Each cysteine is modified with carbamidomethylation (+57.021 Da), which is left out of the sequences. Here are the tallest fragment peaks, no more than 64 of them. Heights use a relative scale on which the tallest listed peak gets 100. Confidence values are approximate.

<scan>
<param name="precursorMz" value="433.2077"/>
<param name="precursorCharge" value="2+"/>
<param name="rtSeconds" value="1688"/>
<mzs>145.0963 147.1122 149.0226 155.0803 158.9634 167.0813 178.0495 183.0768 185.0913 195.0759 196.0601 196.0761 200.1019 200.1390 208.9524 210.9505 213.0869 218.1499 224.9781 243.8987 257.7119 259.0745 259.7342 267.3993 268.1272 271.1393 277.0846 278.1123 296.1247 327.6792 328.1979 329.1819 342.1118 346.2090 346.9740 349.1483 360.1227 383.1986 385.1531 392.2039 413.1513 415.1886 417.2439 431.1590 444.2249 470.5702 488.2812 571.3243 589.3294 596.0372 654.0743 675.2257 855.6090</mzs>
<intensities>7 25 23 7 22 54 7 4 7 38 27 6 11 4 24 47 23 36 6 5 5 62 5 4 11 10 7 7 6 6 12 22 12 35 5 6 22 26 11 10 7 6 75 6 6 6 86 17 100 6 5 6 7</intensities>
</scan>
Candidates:
1. EM(+15.99)TAAQAK: very strong, 99%
Modifications: oxidation on M2
Calculated monoisotopic mass: 864.4011 Da
Intensity explained: 55%
Bonds covered: 6 of 7
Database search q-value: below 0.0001
Protein: Large ribosomal subunit protein uL13 (rplM, Q6MQH5)
Stretches of unproven order: E1-M2
Peak identities: 147.11 y1, 218.15 y2, 346.21 y3, 417.24 y4, 488.28 y5, 589.33 y6, 277.08 b2, 200.14 y2-H2O, 328.20 y3-H2O, 329.18 y3-NH3, 571.32 y6-H2O, 213.09 b2-CH4SO, 259.07 b2-H2O, 360.12 b3-H2O, 431.16 b4-H2O, 200.10 internal AQ, 271.14 internal AAQ

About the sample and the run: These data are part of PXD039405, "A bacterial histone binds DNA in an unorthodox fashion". Sample details: organism: Bdellovibrio bacteriovorus; material: cells; extract: whole cell extract; method: Q Exactive, HCD, 120 min gradient. The proteins underwent trypsin digestion. The fragmentation method was HCD.